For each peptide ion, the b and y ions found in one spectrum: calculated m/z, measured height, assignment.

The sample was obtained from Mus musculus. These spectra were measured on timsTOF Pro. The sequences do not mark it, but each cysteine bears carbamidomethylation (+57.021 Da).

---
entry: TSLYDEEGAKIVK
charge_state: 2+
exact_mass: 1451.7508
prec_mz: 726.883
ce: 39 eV
ions:
  359.265: 100  # y(3)
  487.360: 62  # y(4)
  615.419: 33  # y(6)
  873.504: 71  # y(8)
  988.531: 75  # y(9)

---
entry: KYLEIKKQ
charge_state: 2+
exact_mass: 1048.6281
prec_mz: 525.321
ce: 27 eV
ions:
  403.266: 28  # y(3)
  405.250: 35  # b(3)
  516.350: 46  # y(4)
  534.292: 38  # b(4)
  645.393: 72  # y(5)
  647.376: 22  # b(5)
  758.477: 75  # y(6)
  775.471: 51  # b(6)
  903.566: 24  # b(7)
  921.540: 100  # y(7)

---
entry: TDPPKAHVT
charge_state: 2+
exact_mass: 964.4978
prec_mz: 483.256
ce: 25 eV
ions:
  356.193: 26  # y(3)
  411.187: 47  # b(4)
  427.230: 33  # y(4)
  555.325: 24  # y(5)
  610.320: 33  # b(6)
  652.378: 100  # y(6)
  747.378: 24  # b(7)
  749.430: 73  # y(7)
  846.447: 13  # b(8)
  864.457: 27  # y(8)

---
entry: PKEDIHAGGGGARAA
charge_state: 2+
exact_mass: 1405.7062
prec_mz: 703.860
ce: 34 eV
ions:
  355.198: 38  # b(3)
  470.225: 100  # b(4)
  583.309: 53  # b(5)
  616.316: 38  # y(8)
  687.353: 55  # y(9)
  720.367: 45  # b(6)
  791.405: 31  # b(7)
  824.412: 53  # y(10)
  848.426: 25  # b(8)
  937.496: 44  # y(11)
  962.469: 20  # b(10)
  1052.523: 37  # y(12)
  1090.528: 27  # b(12)

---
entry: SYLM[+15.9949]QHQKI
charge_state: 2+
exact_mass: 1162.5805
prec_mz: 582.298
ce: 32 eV
ions:
  364.187: 66  # b(3)
  388.255: 88  # y(3)
  511.222: 70  # b(4)
  525.314: 42  # y(4)
  639.281: 10  # b(5)
  653.373: 84  # y(5)
  800.408: 60  # y(6)
  904.398: 59  # b(7)
  913.492: 100  # y(7)

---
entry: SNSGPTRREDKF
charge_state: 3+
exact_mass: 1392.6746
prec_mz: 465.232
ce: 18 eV
ions:
  409.208: 36  # y(3)
  493.244: 20  # b(9)(2+)
  524.780: 30  # y(8)(2+)
  550.758: 33  # b(10)(2+)
  553.291: 32  # y(9)(2+)
  596.807: 100  # y(10)(2+)
  614.805: 65  # b(11)(2+)
  653.829: 39  # y(11)(2+)
  700.337: 32  # b(7)

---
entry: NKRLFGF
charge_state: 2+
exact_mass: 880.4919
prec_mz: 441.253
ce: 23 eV
ions:
  370.176: 56  # y(3)
  399.246: 45  # b(3)
  483.260: 49  # y(4)
  512.330: 72  # b(4)
  639.361: 49  # y(5)
  659.399: 100  # b(5)
  716.420: 78  # b(6)
  767.456: 47  # y(6)

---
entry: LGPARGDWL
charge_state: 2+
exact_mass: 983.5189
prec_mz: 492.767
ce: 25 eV
ions:
  318.181: 35  # y(2)
  433.208: 15  # y(3)
  495.304: 29  # b(5)
  646.331: 39  # y(5)
  667.352: 79  # b(7)
  717.368: 38  # y(6)
  814.421: 89  # y(7)
  853.432: 94  # b(8)
  871.442: 100  # y(8)

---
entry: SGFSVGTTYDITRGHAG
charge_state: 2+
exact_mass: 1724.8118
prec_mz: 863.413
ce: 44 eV
ions:
  379.161: 88  # b(4)
  598.306: 100  # y(6)
  636.299: 52  # b(7)
  711.390: 34  # y(7)
  737.346: 68  # b(8)
  826.417: 55  # y(8)
  989.480: 78  # y(9)
  1015.437: 75  # b(10)
  1090.528: 14  # y(10)

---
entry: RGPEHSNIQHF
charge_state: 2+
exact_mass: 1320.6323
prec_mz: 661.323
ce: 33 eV
ions:
  303.145: 100  # y(2)
  431.204: 55  # y(3)
  440.225: 47  # b(4)
  544.288: 48  # y(4)
  577.284: 8  # b(5)
  658.331: 31  # y(5)
  664.316: 60  # b(6)
  745.363: 43  # y(6)
  778.359: 38  # b(7)
  882.422: 29  # y(7)
  891.443: 76  # b(8)
  1019.502: 58  # b(9)

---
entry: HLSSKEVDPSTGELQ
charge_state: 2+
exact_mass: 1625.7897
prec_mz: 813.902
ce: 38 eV
ions:
  425.214: 61  # b(4)
  446.225: 33  # y(4)
  547.272: 43  # y(5)
  553.309: 21  # b(5)
  634.304: 12  # y(6)
  731.357: 100  # y(7)
  781.420: 37  # b(7)
  846.384: 34  # y(8)
  896.447: 39  # b(8)
  945.452: 55  # y(9)
  993.500: 27  # b(9)
  1074.495: 22  # y(10)
  1080.532: 20  # b(10)

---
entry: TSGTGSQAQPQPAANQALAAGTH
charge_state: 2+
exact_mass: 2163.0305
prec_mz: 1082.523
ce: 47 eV
ions:
  314.146: 82  # y(3)
  385.183: 87  # y(4)
  456.220: 59  # y(5)
  569.304: 73  # y(6)
  619.268: 42  # b(7)
  690.305: 65  # b(8)
  818.364: 87  # b(9)
  882.443: 73  # y(9)
  915.417: 100  # b(10)
  953.480: 46  # y(10)
  1043.475: 24  # b(11)

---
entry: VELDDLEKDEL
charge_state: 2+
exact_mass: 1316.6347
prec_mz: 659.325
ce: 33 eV
ions:
  342.202: 100  # b(3)
  457.229: 80  # b(4)
  504.266: 25  # y(4)
  572.256: 69  # b(5)
  633.309: 50  # y(5)
  685.340: 42  # b(6)
  746.393: 36  # y(6)
  814.383: 33  # b(7)
  861.420: 75  # y(7)
  942.478: 37  # b(8)
  976.447: 50  # y(8)
  1057.505: 60  # b(9)
  1089.531: 73  # y(9)

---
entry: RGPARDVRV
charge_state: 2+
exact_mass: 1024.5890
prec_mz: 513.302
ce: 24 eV
ions:
  373.256: 97  # y(3)
  488.283: 44  # y(4)
  538.321: 37  # b(5)
  653.348: 100  # b(6)
  752.416: 36  # b(7)
  869.495: 43  # y(8)